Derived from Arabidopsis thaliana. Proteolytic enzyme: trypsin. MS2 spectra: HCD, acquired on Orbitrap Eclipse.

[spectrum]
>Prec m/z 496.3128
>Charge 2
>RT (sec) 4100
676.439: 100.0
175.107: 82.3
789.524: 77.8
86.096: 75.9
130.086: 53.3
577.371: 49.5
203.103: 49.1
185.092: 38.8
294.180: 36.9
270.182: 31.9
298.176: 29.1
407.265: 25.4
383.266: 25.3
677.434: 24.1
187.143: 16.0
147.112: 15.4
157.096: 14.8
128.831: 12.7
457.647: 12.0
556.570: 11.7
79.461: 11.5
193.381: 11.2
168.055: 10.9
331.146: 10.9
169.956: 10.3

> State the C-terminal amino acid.
K (lysine).

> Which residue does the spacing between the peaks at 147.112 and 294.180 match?
The observed gap, 147.068, agrees with the residue mass of phenylalanine (F), 147.068.

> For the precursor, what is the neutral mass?
Subtract 1.00728 from the m/z and multiply the result by 2: 990.611 Da.

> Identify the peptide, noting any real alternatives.
TTIVGLIFK
Conf.: 0.99

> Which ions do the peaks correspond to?
147.112 (y1); 294.180 (y2); 407.265 (y3); 577.371 (y5); 676.439 (y6); 789.524 (y7); 203.103 (b2); 130.086 (y1-NH3); 185.092 (b2-H2O); 298.176 (b3-H2O); 175.107 (a2); 157.096 (internal VG); 270.182 (internal IVG); 383.266 (internal IVGL); 86.096 (imm(L/I))

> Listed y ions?
y1, y2, y3, y5, y6 and y7.

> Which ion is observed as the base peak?
m/z 676.439 is labelled y6, which refers to the last 6 residues (VGLIFK), charge 1+.

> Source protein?
Proteasome subunit beta type-7-A (PBB1, O23710), residues 40 to 48; number of other genes with the same peptide: 4.

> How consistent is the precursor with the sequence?
With a calculated m/z of 496.3130, the error comes to -0.3 ppm.